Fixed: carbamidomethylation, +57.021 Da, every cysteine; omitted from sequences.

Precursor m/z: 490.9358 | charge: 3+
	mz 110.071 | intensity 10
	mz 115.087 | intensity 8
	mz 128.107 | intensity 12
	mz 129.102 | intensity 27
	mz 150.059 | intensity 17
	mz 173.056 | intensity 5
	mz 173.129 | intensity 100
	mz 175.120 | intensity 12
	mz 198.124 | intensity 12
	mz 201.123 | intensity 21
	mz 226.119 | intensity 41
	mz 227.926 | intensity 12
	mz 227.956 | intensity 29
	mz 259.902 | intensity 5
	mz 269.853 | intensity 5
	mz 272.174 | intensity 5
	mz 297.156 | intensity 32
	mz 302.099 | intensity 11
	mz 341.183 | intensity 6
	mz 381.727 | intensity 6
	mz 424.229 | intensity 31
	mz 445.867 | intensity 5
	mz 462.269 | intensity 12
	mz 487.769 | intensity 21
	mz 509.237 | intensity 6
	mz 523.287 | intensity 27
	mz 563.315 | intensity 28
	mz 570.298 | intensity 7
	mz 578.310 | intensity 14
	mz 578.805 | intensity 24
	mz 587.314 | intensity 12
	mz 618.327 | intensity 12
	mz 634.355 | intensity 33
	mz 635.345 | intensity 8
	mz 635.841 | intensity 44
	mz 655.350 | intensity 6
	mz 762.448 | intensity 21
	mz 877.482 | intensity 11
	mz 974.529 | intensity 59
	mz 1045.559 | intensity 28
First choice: TVPQAPDKATSSLR, very high
Mods: none; Formula: C62H107N19O22; Monoisotopic mass: 1469.7838 Da; Backbone bonds with an ion: 10 of 13; Protein's organism: Mus musculus; Neutral mass: 1469.786 Da; Residues the ladder does not order: T1-V2, S11-L13
Ion assignments: 173.129 = a2 | 175.120 = y1 | 198.124 = internal-PQ-CO | 201.123 = b2 | 226.119 = internal-PQ | 297.156 = internal-PQA | 341.183 = internal-PDK | 381.727 = y7^2 | 424.229 = y12^3 | 462.269 = y4 | 487.769 = y9^2 | 509.237 = internal-PQAPD | 523.287 = y10^2 | 563.315 = y5 | 578.310 = y11-H2O^2 | 578.805 = y11-NH3^2 | 587.314 = y11^2 | 634.355 = y6 | 635.841 = y12^2 | 762.448 = y7 | 877.482 = y8 | 974.529 = y9 | 1045.559 = y10

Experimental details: Species in the dataset: Mus musculus and Heterocephalus glaber. Sample conditions: extract: in-gel tryptic digest. The proteins underwent trypsin digestion. Setup: Orbitrap Exploris 480, HCD.